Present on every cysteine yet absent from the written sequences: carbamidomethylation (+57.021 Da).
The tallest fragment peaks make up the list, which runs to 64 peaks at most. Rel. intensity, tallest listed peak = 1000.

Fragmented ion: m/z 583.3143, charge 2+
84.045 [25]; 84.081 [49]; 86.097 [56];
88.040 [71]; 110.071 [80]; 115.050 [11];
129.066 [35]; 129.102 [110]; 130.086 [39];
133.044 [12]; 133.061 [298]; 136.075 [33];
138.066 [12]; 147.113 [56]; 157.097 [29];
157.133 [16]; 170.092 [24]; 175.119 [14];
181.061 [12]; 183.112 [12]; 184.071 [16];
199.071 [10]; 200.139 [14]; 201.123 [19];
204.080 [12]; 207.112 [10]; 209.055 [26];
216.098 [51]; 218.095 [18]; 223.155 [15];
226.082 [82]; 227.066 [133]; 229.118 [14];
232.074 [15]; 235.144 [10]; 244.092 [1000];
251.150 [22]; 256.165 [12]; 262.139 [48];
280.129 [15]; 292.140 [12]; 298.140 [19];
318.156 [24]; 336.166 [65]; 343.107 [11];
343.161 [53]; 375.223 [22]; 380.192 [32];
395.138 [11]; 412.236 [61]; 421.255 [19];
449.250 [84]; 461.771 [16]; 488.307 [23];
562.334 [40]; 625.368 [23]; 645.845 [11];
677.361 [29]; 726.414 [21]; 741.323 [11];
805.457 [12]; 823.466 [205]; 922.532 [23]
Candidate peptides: {"DQVPTHIIDK": "99%"}
Molecular formula: C51H84N14O17
Precursor mass error: +0.1 ppm
Matched intensity: 76%
Backbone bonds with an ion: 8 of 9
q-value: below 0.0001
Source protein: Probable transcriptional regulatory protein VSAL_II0141 (VSAL_II0141, B6EQC3)
Location: 57-66
Precursor neutral mass: 1164.614 Da
Order not shown by the fragments: D1-Q2
Assignments:
m/z 244.092: b2
m/z 823.466: y7
m/z 227.066: b2-17
m/z 129.102: y1-18
m/z 449.250: int PTHI
m/z 226.082: b2-18
m/z 110.071: immonium H
m/z 88.040: a1
m/z 336.166: int PTH
m/z 412.236: y7^2
m/z 86.097: immonium L/I
m/z 147.113: y1
m/z 343.161: b3
m/z 216.098: a2
m/z 84.081: immonium K-17
m/z 262.139: y2
m/z 562.334: int PTHII
m/z 130.086: y1-17
m/z 677.361: int PTHIID
m/z 84.045: immonium Q-17
m/z 318.156: int PTH-18
m/z 488.307: y4
m/z 625.368: y5
m/z 922.532: y8
m/z 375.223: y3
m/z 251.150: int HI
m/z 726.414: y6
m/z 201.123: int ID-28
m/z 461.771: y8^2
m/z 223.155: int HI-28
m/z 229.118: int ID
m/z 805.457: y7-18

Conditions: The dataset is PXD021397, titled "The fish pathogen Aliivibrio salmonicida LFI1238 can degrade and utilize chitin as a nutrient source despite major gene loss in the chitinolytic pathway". The sample derives from Aliivibrio salmonicida LFI1238. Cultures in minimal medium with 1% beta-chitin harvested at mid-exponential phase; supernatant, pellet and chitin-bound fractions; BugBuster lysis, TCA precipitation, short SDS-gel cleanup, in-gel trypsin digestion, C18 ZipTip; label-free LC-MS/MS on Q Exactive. Sample details: strain: LFI1238; medium: minimal medium with 1% beta-chitin as sole carbon source; time: mid-exponential phase. The peptides result from digestion with trypsin. Measured on Q Exactive (HCD).